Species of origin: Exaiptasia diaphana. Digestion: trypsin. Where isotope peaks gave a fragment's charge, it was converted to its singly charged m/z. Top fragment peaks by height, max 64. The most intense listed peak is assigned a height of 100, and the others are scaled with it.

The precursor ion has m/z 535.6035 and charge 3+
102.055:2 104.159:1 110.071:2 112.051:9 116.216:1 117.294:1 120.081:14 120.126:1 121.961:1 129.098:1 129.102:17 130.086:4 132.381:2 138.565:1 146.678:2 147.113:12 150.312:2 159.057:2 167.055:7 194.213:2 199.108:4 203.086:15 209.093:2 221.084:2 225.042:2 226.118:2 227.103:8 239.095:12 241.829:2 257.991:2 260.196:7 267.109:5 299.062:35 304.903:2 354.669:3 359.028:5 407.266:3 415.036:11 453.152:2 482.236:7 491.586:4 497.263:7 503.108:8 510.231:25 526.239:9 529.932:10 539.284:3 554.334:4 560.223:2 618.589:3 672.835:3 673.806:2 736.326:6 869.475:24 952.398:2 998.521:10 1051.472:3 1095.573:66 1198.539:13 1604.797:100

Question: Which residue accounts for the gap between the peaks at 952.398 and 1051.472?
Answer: The gap amounts to 99.074; the matching residue is valine (V) at residue mass 99.068.

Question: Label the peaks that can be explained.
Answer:
147.113 y1 +K
260.196 y2 +L
407.266 y3 +F
554.334 y4 +F
869.475 y7 +SEV
998.521 y8 +E
1095.573 y9 +P
497.263 y12^3 +KEH
510.231 b4
736.326 b6 +PE
952.398 b8 +SE
1051.472 b9 +V
526.239 b9^2
1198.539 b10 +F
129.102 y1-H2O
130.086 y1-NH3
539.284 y9-H2O^2
226.118 b2-H2O
227.103 b2-NH3
482.236 a4
529.932 precursor-NH3^3
1604.797 precursor
267.109 int(EH)
102.055 immonium E
110.071 immonium H
120.081 immonium F

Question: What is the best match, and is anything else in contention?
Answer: DKEHPESEVFFLK
Match confidence: 99%